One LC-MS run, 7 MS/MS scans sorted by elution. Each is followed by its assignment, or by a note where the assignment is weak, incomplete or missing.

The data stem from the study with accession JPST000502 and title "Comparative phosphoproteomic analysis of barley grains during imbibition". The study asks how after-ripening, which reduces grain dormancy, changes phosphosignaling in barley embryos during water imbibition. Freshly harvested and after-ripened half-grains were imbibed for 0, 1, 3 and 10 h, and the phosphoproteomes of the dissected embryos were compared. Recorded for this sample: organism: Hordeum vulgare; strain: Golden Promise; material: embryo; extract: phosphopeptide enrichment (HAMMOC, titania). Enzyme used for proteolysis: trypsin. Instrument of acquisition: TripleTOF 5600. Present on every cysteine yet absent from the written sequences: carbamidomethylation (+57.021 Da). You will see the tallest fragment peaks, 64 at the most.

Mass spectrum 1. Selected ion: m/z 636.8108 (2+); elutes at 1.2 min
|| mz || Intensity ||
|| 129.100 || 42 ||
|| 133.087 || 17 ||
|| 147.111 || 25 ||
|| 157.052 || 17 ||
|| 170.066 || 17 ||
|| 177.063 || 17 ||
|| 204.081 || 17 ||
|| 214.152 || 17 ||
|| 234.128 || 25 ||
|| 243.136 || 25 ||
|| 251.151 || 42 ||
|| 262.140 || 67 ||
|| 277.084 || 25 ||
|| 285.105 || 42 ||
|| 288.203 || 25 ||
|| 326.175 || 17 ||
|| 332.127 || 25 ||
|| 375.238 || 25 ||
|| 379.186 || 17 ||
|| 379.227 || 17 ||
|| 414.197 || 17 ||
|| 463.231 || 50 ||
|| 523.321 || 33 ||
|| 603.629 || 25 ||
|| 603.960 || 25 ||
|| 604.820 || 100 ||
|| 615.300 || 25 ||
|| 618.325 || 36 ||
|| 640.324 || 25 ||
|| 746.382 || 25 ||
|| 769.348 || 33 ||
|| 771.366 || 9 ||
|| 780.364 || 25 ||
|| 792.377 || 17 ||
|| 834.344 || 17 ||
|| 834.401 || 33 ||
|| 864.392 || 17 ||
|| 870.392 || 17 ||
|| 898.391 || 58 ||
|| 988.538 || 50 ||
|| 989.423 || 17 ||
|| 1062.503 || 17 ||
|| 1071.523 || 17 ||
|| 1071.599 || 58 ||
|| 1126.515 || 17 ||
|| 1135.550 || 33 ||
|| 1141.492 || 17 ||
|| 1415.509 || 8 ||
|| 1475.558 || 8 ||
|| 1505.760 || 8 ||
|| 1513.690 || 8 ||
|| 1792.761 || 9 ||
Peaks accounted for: 147.111: y1 | 262.140: y2 | 746.382: y6 | 988.538: y8 | 1135.550: y9 | 285.105: b2 | 640.324: b5 | 769.348: b6 | 898.391: b7 | 1126.515: b9 | 615.300: y5-H2O | 463.231: b4-CH4SO | 834.401: b7-CH4SO | 1062.503: b9-CH4SO
Sequences that fit:
1. HM[+15.9949]EIIEEIDK (high, 99%)
Error: +0.2 ppm

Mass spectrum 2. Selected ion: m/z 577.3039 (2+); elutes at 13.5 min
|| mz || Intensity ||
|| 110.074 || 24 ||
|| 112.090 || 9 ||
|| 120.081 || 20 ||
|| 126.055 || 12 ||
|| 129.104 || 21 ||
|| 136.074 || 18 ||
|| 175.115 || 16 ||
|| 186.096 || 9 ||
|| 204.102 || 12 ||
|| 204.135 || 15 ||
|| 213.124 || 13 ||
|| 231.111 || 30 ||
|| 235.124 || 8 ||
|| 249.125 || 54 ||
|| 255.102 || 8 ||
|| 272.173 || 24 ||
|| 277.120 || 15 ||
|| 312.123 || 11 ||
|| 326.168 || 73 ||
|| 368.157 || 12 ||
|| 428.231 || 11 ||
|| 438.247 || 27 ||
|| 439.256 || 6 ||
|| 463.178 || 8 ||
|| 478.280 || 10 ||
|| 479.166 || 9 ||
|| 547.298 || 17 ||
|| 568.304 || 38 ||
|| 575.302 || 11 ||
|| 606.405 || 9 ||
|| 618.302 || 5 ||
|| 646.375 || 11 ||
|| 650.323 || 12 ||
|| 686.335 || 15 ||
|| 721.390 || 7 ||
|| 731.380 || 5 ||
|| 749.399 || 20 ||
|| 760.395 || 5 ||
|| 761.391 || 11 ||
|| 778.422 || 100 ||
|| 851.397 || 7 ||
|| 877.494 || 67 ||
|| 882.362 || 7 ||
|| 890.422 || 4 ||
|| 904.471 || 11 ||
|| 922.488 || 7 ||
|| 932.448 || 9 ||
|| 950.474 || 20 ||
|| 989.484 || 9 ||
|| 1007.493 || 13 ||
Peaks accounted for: 204.135: y2 | 721.390: y6 | 778.422: y7 | 877.494: y8 | 439.256: y8++ | 277.120: b2 | 851.397: b7 | 950.474: b8 | 1007.493: b9 | 761.391: y7-NH3 | 686.335: b6-H2O | 932.448: b8-H2O | 989.484: b9-H2O | 249.125: a2 | 568.304: prec-H2O++ | 120.081: imm F
Sequences that fit:
1. EFVGDRFVGK (high, 99%)
Error: +0.4 ppm

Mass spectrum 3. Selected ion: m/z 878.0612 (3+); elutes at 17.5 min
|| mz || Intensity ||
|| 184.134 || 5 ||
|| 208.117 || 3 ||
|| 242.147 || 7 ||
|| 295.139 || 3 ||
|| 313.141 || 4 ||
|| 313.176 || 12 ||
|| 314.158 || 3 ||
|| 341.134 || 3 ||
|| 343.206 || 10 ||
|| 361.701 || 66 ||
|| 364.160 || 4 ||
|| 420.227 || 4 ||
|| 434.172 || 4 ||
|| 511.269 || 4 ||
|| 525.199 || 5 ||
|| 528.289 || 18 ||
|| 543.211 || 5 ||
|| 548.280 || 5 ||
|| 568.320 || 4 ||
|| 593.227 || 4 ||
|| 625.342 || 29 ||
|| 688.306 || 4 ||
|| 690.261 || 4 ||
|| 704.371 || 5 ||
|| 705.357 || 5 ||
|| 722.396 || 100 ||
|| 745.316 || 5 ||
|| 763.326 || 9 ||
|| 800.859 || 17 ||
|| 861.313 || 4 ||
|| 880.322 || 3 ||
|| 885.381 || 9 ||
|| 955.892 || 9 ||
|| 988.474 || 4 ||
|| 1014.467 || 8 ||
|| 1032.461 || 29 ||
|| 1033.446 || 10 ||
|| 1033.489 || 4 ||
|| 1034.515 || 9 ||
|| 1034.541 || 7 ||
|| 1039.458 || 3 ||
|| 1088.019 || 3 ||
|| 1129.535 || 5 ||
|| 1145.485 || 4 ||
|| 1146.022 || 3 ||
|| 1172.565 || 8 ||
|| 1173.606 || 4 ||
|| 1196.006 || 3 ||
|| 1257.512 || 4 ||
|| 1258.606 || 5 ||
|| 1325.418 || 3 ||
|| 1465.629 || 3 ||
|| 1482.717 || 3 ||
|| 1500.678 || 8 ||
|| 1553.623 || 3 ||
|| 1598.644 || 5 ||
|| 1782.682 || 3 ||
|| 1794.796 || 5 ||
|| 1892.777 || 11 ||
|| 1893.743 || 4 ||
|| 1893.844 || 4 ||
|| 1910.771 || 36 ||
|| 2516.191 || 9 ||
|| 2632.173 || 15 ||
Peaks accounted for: 528.289: y4 | 625.342: y5 | 313.176: y5++ | 722.396: y6 | 361.701: y6++ | 1034.541: y9 | 688.306: y12++ | 800.859: y14++ | 1145.485: y20++ | 1196.006: y21++ | 242.147: b2 | 568.320: b5 | 885.381: b8 | 1032.461: b9 | 1129.535: b10 | 1598.644: b14 | 1910.771: b17 | 511.269: y4-NH3 | 705.357: y6-NH3 | 1014.467: b9-H2O | 1500.678: b14-H3PO4 | 1892.777: b17-H2O | 1893.743: b17-NH3 | 2632.173: prec | 420.227: int. QPPP | 548.280: int. PPPQQ
Sequences that fit:
1. IQTPQDSDFPQSSS[+79.9663]PSQPPPQQR (low, 60%)
2. IQTPQDSDFPQSS[+79.9663]SPSQPPPQQR (very low, 30%)
3. IQTPQDSDFPQS[+79.9663]SSPSQPPPQQR (very low, 5%)

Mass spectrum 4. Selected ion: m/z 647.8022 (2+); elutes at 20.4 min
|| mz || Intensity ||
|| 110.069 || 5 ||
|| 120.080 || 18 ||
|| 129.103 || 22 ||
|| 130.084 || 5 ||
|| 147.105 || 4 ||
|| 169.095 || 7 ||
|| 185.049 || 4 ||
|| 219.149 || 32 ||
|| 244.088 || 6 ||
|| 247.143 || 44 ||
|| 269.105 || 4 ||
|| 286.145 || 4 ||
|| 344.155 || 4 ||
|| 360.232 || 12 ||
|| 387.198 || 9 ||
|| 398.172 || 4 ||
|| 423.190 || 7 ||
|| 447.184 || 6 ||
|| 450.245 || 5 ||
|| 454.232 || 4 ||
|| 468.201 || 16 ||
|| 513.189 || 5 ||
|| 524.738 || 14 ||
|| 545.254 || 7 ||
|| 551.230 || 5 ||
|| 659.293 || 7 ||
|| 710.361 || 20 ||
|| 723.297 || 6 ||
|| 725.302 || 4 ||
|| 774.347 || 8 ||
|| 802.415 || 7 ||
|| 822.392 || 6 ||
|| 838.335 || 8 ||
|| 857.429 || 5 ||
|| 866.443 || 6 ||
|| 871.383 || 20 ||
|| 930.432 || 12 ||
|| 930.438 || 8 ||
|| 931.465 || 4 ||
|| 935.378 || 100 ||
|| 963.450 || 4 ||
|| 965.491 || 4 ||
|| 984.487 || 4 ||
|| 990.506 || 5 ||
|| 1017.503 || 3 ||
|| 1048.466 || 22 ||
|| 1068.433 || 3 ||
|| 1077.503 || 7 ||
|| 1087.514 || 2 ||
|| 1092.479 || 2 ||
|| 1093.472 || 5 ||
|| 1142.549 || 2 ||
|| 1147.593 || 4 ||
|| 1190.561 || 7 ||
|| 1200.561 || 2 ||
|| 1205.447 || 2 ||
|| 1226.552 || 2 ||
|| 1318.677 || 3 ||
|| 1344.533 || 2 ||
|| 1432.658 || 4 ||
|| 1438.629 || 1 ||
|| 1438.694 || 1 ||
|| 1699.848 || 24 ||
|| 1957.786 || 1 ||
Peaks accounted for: 423.190: y3 | 723.297: y6 | 838.335: y7 | 935.378: y8 | 468.201: y8++ | 1048.466: y9 | 524.738: y9++ | 247.143: b2 | 360.232: b3 | 129.103: y1-H2O | 130.084: y1-NH3 | 871.383: y8-CH4SO | 219.149: a2 | 398.172: int. PDNA | 120.080: imm F
Sequences that fit:
1. FVLPDNADM[+15.9949]EK (high, 99%)
Error: -1.0 ppm

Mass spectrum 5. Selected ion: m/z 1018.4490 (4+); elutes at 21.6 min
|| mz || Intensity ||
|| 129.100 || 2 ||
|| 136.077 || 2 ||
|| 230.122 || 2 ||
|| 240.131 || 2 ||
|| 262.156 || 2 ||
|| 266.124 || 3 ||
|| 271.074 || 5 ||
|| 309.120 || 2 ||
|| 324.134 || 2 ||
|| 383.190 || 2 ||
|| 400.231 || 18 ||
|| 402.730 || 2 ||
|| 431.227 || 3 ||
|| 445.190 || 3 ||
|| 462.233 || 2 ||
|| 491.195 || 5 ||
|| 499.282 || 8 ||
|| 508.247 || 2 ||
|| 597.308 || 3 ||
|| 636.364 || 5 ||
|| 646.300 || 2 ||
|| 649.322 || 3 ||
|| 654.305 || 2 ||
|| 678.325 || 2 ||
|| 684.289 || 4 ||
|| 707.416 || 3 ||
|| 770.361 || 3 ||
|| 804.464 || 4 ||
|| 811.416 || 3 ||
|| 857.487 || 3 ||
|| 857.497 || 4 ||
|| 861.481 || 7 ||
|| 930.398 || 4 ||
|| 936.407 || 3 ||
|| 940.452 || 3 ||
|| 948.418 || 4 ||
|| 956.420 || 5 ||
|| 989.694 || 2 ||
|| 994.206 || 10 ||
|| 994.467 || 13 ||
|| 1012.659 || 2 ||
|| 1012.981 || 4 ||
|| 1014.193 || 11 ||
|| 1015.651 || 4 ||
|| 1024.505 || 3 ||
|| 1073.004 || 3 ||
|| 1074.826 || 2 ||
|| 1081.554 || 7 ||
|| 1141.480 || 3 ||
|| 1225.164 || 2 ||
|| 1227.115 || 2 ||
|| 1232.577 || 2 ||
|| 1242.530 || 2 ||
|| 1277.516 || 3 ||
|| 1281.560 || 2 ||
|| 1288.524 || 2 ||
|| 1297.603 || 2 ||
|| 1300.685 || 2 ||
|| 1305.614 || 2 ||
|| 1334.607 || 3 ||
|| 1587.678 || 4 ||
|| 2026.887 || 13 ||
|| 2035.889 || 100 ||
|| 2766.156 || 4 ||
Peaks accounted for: 400.231: y3 | 636.364: y5 | 402.730: y7++ | 861.481: y8 | 1081.554: y10 | 1297.603: y12 | 649.322: y12++ | 2766.156: y24 | 1074.826: y28+++ | 491.195: b4 | 948.418: b8 | 1305.614: b11 | 1334.607: y24-H3PO4++ | 930.398: b8-H2O | 1014.193: prec-NH3++++ | 2035.889: prec++ | 136.077: imm Y
Sequences that fit:
1. ESHHQTEVTQKPVFDHQDS[+79.9663]FSNDSEGYGPAHVPQR (low, 45%)
2. ESHHQTEVTQKPVFDHQDSFS[+79.9663]NDSEGYGPAHVPQR (low, 40%)
3. anything else (very low, 15%)

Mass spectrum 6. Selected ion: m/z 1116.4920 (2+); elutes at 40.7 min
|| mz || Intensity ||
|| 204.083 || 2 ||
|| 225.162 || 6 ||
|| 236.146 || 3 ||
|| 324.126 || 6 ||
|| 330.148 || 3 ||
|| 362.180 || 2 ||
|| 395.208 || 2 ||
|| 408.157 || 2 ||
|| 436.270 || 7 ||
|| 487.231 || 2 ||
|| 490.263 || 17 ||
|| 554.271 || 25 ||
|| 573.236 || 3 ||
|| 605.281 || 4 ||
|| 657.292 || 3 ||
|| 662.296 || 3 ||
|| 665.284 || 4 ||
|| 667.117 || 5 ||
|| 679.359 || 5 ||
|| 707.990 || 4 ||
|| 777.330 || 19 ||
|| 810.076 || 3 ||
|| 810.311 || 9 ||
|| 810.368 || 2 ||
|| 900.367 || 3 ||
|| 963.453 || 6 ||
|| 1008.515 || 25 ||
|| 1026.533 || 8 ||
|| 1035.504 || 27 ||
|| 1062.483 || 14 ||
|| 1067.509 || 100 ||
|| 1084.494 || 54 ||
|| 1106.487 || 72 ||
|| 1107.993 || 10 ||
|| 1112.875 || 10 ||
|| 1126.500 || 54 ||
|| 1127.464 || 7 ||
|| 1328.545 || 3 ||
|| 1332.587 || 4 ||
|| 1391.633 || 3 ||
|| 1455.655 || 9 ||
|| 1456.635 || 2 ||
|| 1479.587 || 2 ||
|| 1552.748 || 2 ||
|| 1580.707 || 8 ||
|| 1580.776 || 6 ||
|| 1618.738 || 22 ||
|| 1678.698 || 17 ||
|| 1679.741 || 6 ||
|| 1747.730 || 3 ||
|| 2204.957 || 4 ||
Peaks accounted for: 554.271: y4 | 1126.500: y9 | 1455.655: y12 | 605.281: b5 | 662.296: b6 | 777.330: b7 | 1106.487: b10 | 1332.587: b12 | 1678.698: b15 | 490.263: y4-CH4SO | 665.284: y5-NH3 | 236.146: b2-H2O | 436.270: b4-H3PO4 | 679.359: b7-H3PO4 | 487.231: b9-H2O++ | 1008.515: b10-H3PO4 | 1580.707: b15-H3PO4 | 1067.509: prec-H3PO4++ | 1084.494: prec-CH4SO++ | 1107.993: prec-NH3++ | 408.157: int. PYM[+15.9949] | 573.236: int. PEM[+15.9949]AQ
Sequences that fit:
1. PRS[+79.9663]LAGDLTDPEM[+15.9949]AQPYM[+15.9949]K (fairly high, 90%)
Error: +2.5 ppm

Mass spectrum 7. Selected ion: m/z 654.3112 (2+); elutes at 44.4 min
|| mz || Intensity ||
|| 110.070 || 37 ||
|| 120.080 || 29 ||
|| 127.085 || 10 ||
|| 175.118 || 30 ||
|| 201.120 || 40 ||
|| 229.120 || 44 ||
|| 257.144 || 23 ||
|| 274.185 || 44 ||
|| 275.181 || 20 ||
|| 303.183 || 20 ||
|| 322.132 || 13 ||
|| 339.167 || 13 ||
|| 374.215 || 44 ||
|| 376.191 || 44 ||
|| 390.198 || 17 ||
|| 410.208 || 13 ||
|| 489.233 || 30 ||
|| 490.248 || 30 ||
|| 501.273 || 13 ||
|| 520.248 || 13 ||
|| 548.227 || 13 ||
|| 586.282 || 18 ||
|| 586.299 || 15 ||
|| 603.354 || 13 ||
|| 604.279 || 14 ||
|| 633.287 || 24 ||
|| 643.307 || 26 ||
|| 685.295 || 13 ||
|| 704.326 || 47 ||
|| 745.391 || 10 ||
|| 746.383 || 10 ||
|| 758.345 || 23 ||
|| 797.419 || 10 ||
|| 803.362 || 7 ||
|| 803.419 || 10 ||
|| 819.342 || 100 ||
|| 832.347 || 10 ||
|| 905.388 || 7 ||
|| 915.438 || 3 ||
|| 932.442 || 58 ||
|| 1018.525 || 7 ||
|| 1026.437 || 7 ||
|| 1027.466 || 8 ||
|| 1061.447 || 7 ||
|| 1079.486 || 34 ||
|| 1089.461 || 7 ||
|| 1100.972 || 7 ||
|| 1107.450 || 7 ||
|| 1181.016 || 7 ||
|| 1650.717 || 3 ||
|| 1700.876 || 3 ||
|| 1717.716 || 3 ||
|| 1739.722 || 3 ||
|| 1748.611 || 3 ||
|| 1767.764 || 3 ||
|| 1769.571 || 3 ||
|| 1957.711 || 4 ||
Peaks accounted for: 390.198: y3 | 633.287: y5 | 704.326: y6 | 819.342: y7 | 932.442: y8 | 1079.486: y9 | 229.120: b2 | 376.191: b3 | 586.282: b5-H2O | 201.120: a2 | 120.080: imm F
Sequences that fit:
1. DLFLDAENDQK (high, 99%)
Error: +2.9 ppm